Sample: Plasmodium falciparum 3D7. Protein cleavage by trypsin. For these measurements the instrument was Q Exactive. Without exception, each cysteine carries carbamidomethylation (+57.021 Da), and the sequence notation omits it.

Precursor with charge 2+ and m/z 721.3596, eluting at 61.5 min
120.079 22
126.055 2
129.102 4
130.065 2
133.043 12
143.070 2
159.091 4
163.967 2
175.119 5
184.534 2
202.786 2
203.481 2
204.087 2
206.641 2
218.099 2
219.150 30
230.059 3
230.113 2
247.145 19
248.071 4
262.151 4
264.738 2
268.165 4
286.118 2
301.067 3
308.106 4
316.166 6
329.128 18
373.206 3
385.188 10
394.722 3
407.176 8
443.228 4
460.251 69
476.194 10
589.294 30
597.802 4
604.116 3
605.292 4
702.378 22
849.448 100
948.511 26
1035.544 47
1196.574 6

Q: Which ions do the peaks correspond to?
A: y1 at 175.119; y4 at 460.251; y5 at 589.294; y6 at 702.378; y7 at 849.448; y8 at 948.511; y9 at 1035.544; b2 at 247.145; b3 at 407.176; y4-NH3 at 443.228; b4-H2O at 476.194; a2 at 219.150; CS-H2O internal at 230.059; CS internal at 248.071; FC internal at 308.106; imm(F) at 120.079; imm(C(cam)) at 133.043

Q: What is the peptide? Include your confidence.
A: VFCSVFLEPSTR, probability 99%